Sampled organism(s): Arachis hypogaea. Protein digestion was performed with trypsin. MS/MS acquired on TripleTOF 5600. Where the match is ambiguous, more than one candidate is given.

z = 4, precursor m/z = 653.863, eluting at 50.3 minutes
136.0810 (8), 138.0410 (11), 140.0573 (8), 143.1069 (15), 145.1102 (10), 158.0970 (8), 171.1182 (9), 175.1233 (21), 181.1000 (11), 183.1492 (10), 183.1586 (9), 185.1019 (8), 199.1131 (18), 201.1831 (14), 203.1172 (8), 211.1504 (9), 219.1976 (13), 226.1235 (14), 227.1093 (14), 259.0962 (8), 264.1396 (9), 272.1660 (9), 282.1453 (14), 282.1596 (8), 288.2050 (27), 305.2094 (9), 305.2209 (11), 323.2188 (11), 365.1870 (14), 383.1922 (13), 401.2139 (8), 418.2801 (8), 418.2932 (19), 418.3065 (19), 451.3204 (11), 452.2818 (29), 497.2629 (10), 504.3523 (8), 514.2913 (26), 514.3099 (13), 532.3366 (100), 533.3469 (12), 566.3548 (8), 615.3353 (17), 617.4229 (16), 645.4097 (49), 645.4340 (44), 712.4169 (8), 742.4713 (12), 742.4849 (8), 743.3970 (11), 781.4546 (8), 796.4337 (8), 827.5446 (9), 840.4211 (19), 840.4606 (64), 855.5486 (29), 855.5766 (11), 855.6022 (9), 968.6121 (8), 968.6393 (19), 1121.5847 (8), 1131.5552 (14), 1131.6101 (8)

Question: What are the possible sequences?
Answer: [iTRAQ8plex]-LNLPILPTTTIGSFPQTPELR - 0.99

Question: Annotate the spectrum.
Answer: 288.21 is y2+, 514.29 is y4+, 615.34 is y5+, 743.40 is y6+, 840.46 is y7+, 1131.56 is y10+, 418.29 is b1+, 532.34 is b2+, 645.43 is b3+, 742.47 is b4+, 855.55 is b5+, 968.64 is b6+, 497.26 is y4-NH3+, 504.35 is a2+, 617.42 is a3+, 305.21 is tag ion